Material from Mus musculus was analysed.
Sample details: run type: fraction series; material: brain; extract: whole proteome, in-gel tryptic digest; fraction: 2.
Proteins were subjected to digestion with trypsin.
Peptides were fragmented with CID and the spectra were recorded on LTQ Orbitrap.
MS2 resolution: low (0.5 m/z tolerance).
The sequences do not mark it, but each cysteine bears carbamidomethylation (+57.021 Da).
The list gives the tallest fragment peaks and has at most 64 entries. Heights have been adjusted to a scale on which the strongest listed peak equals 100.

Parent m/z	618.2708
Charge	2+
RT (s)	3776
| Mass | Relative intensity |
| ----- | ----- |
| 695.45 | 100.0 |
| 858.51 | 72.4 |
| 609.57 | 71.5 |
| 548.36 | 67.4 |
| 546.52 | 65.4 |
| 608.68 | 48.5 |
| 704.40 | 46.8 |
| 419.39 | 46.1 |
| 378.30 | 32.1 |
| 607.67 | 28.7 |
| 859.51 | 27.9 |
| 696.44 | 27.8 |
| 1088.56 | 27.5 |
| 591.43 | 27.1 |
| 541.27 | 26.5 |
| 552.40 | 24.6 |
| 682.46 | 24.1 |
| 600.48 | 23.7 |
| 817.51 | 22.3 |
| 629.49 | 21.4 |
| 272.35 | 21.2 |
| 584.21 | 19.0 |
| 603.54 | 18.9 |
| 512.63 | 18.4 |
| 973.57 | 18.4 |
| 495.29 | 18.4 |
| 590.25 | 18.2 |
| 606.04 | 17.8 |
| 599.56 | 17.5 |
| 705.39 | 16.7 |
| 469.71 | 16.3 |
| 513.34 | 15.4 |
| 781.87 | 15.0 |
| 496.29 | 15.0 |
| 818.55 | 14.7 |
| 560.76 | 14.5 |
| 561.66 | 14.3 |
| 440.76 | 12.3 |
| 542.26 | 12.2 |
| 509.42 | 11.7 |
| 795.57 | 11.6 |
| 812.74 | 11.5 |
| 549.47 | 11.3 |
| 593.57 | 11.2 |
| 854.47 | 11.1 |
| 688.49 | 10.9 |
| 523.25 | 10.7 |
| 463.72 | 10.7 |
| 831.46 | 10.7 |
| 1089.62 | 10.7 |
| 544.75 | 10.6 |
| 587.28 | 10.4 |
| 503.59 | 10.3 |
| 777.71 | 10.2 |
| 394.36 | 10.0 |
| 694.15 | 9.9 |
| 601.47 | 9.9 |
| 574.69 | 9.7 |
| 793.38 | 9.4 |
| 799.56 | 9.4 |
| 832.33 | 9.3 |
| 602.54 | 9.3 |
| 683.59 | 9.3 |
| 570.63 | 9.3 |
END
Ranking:
1. FN(deam)DYFEFPR (confidence 0.99)
Bonds covered: 7 of 8; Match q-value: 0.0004
Fragment annotation: 272.35 is y2; 378.30 is b3; 419.39 is y3; 523.25 is b4-18; 541.27 is b4; 542.26 is b4 M+1; 548.36 is y4; 549.47 is y4 M+1; 609.57 is parent-18^2+; 688.49 is b5; 695.45 is y5; 696.44 is y5 M+1; 817.51 is b6; 818.55 is b6 M+1; 858.51 is y6; 859.51 is y6 M+1; 973.57 is y7; 1088.56 is y8; 1089.62 is y8 M+1